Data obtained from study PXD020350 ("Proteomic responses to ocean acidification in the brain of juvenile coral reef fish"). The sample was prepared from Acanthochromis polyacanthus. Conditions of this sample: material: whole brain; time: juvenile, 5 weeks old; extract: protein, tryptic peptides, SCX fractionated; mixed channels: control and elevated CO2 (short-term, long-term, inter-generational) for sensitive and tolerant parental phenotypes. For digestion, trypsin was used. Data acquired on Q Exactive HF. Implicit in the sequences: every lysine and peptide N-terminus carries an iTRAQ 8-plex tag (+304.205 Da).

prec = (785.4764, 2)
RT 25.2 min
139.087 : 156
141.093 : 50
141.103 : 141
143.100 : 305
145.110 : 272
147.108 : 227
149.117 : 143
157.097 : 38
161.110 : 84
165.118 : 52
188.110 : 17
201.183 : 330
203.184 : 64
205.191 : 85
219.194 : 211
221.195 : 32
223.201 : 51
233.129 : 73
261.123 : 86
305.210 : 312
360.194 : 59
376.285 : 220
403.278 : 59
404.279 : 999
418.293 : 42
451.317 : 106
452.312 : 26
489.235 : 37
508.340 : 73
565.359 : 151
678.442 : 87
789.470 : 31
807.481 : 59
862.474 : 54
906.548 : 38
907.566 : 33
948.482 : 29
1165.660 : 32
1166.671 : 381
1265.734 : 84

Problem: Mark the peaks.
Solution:
233.129: internal-PY-CO
261.123: internal-PY
305.210: whole tag
376.285: a1
404.279: b1
451.317: y1
489.235: internal-PYVE
508.340: y2
565.359: y3
678.442: y4
789.470: y5-H2O
807.481: y5
906.548: y6
1166.671: y8

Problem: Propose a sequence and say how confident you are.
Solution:
1. VPYVELGGK, 99%